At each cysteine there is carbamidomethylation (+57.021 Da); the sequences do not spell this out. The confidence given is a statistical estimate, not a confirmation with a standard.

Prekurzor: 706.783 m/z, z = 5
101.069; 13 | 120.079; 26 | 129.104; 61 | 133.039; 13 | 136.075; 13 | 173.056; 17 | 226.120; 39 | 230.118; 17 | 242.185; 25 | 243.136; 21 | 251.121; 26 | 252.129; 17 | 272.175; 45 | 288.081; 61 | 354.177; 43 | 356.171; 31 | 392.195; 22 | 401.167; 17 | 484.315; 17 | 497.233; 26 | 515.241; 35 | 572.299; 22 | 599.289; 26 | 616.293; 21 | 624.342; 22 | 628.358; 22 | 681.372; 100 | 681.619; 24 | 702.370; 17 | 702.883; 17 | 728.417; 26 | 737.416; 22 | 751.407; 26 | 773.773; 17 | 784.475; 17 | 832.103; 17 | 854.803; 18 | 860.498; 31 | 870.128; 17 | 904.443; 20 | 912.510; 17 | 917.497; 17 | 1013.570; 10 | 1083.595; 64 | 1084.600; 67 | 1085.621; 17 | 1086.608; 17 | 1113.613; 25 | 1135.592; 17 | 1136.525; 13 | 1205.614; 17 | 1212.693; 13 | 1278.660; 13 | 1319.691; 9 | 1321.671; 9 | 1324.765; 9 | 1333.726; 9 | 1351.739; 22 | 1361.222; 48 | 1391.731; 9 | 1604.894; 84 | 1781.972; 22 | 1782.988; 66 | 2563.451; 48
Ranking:
#1 ELSNATPQQPFFFLKPSSSVLKPNSGPFLVPR, 0.90
Chemical formula: C165H253N41O45
Calculated monoisotopic mass: 3528.8769 Da
Matched intensity: 22%
Bond coverage: 9 of 31
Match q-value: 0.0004
Neutral mass: 3528.879 Da
Fragment assignments: [(101.069, "imm(Q)"), (120.079, "imm(F)"), (243.136, "b2"), (272.175, "y2"), (484.315, "y4"), (497.233, "b5-H2O"), (515.241, "b5"), (616.293, "b6"), (1083.595, "y10"), (1084.600, "y10 13C"), (1085.621, "y20++"), (1324.765, "y12"), (1781.972, "y17")]

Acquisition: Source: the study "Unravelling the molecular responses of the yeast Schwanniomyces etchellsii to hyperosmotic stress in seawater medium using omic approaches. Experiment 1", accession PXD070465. Conditions of this sample: organism: Schwanniomyces etchellsii; strain: CECT 11406; material: yeast cells. Digested with trypsin. Tandem mass spectra were obtained on TripleTOF 6600+.